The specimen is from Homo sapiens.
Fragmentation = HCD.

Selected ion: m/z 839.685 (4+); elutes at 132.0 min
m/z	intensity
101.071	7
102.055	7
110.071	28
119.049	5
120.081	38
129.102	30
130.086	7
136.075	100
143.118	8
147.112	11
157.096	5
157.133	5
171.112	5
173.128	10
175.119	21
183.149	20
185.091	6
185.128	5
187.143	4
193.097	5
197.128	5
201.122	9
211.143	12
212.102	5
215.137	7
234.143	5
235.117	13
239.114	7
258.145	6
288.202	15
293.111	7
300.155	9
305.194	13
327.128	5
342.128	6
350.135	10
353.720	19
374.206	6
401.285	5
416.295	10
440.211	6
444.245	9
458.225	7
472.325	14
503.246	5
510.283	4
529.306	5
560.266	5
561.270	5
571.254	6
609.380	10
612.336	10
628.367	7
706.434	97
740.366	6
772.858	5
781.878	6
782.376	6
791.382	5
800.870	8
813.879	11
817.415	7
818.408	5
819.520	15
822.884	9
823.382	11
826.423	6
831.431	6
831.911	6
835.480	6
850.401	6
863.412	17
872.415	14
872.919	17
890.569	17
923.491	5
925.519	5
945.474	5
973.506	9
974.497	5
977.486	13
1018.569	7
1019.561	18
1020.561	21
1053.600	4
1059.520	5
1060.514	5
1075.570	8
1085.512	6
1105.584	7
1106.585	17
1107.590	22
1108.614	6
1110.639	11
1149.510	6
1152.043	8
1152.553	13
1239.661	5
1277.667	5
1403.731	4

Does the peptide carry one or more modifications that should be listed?
Yes, oxidation on M7.

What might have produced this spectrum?
- RTTGIVM[Oxidation]DSGDGVTHTVPIYEGYALPHAILR (0.99)

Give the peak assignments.
102.055 imm E, 110.071 imm H, 129.102 internal GV-CO, 136.075 imm Y, 143.118 internal GI-CO, 157.096 internal GV, 157.133 internal AL-CO, 171.112 internal GI, 173.128 internal VT-CO, 175.119 y(1), 183.149 internal PI-CO, 185.128 internal AL, 197.128 internal VP, 201.122 internal VT, 211.143 internal PI, 235.117 internal PH, 239.114 internal TH, 258.145 internal GVT, 288.202 y(2), 293.111 internal YE, 305.194 y(5)^2, 350.135 internal YEG, 353.720 y(6)^2, 374.206 internal PIY, 401.285 y(3), 472.325 y(4), 503.246 internal PIYE, 529.306 b(5), 560.266 internal PIYEG, 609.380 y(5), 628.367 b(6), 706.434 y(6), 813.879 b(16)-H2O^2, 819.520 y(7), 822.884 b(16)^2, 823.382 b(16)^2 M+1, 863.412 b(17)-H2O^2, 872.415 b(17)^2, 872.919 b(17)^2 M+1, 1053.600 y(9), 1075.570 y(19)^2, 1085.512 b(11)-CH4SO, 1110.639 y(10), 1149.510 b(11), 1152.043 b(22)^2, 1152.553 b(22)^2 M+1, 1239.661 y(11)